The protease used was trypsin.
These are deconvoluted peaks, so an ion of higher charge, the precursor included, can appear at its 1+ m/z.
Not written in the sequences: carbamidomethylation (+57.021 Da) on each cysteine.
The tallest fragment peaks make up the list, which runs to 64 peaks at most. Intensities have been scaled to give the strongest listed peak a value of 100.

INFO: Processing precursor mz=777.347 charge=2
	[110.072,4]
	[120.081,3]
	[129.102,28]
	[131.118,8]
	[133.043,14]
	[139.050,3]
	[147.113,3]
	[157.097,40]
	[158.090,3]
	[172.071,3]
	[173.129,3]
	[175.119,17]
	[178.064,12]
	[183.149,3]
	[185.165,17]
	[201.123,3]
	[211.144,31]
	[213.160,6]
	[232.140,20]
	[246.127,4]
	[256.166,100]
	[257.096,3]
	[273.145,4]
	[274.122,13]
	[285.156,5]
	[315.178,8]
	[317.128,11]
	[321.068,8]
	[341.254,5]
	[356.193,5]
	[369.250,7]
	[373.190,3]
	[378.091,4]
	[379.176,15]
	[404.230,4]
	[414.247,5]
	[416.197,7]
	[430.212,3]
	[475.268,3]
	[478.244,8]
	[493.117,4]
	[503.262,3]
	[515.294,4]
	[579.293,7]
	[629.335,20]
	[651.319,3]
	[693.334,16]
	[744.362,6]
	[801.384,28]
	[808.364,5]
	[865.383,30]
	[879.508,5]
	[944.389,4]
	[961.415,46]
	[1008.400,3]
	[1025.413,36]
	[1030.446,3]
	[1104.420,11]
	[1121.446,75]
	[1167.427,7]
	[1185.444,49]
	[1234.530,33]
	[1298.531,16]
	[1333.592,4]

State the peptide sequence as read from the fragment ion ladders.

From precursor m/z 777.347 and charge 2+, the neutral mass comes to 1552.679 Da.

y series, C-terminal residue first, counted from water plus a proton (19.018):
y1 175.119: +156.101 = R
y2 232.140: +57.021 = G
y3 379.176: +147.036 = M(+15.99)
y4 478.244: +99.068 = V
y5 579.293: +101.049 = T
y6 693.334: +114.041 = N
y7 808.364: +115.030 = D
y8 865.383: +57.019 = G
y9 1025.413: +160.030 = C(+57.02)
y10 1185.444: +160.031 = C(+57.02)
y11 1298.531: +113.087 = L/I
From the final y ion to the whole peptide (MH+): 255.16 = perhaps R + V (order unknown)

The b ladder begins at 1.007 (a proton) and is read from the N-terminus:
b ion 157.097: +156.090 = perhaps R, or G + V (order unknown)
b ion 256.166: +99.069 = V
b ion 369.250: +113.084 = L/I

Combined: <gap 156.090>VLCCGDNTVM(ox)GR. These steps give only the mass of each gap. L stands for leucine or isoleucine, which have the same mass.

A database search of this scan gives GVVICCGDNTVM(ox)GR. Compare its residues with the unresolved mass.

Gap 156.090 -> GV (156.090)
The peptide's calculated mass is 1552.680 Da.

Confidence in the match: confident, 99%
Labelled peaks: 129.102: a2, 133.043: immonium C(cam), 157.097: b2, 158.090: y1-NH3, 173.129: TV-CO internal, 175.119: y1, 185.165: VI-CO internal, 201.123: TV internal, 213.160: VI internal, 232.140: y2, 246.127: IC-CO internal, 256.166: b3, 274.122: IC internal, 315.178: y3-CH4SO, 321.068: CC internal, 341.254: a4, 369.250: b4, 373.190: VIC internal, 378.091: CCG internal, 379.176: y3, 414.247: y4-CH4SO, 478.244: y4, 493.117: CCGD internal, 515.294: y5-CH4SO, 579.293: y5, 629.335: y6-CH4SO, 693.334: y6, 744.362: y7-CH4SO, 801.384: y8-CH4SO, 808.364: y7, 865.383: y8, 961.415: y9-CH4SO, 1025.413: y9, 1121.446: y10-CH4SO, 1167.427: y10-H2O, 1185.444: y10, 1234.530: y11-CH4SO, 1298.531: y11, 1333.592: y12-CH4SO